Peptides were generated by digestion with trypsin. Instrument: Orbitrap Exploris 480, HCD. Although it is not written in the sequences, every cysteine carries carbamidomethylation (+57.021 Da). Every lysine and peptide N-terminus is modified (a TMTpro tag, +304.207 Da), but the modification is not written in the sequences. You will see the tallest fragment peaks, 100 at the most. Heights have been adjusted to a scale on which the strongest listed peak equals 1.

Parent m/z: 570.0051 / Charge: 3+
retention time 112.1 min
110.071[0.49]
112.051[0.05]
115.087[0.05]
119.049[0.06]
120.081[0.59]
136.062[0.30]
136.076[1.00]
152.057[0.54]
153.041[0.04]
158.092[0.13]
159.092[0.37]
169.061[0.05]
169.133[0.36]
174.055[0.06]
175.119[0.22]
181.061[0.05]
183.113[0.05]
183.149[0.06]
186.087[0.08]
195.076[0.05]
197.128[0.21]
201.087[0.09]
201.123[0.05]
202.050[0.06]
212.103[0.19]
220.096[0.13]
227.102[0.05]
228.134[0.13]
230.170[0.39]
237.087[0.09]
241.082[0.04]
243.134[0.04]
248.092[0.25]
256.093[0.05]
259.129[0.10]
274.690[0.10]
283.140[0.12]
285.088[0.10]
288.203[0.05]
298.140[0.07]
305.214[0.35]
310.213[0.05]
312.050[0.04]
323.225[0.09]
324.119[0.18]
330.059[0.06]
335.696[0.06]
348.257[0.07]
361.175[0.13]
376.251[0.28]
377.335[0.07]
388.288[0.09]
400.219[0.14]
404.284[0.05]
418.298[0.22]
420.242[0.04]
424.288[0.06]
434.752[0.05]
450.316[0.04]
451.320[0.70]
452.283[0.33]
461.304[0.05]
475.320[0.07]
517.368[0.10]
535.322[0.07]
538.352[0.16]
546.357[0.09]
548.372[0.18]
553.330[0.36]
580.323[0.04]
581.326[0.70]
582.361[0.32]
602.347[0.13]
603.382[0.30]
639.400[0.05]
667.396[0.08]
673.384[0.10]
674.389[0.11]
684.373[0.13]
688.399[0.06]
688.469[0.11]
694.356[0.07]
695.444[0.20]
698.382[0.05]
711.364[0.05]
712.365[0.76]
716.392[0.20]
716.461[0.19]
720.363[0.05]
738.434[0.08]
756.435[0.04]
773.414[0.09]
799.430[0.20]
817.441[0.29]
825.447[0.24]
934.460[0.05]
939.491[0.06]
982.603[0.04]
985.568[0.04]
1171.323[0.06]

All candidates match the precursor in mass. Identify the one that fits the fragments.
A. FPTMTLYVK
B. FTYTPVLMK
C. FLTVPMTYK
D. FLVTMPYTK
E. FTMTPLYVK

Option B, FTYTPVLMK. Compare the matched b and y ions: 2 for A, 7 for B, 2 for C, 2 for D and 4 for E.

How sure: firm, 99%
Peak assignments: 451.320 y1 | 582.361 y2 | 695.444 y3 | 452.283 b1 | 553.330 b2 | 716.392 b3 | 817.441 b4 | 535.322 b2-18 | 698.382 b3-18 | 799.430 b4-18 | 424.288 a1 | 688.399 a3 | 310.213 internal PVL | 120.081 immonium F | 136.076 immonium Y | 305.214 whole tag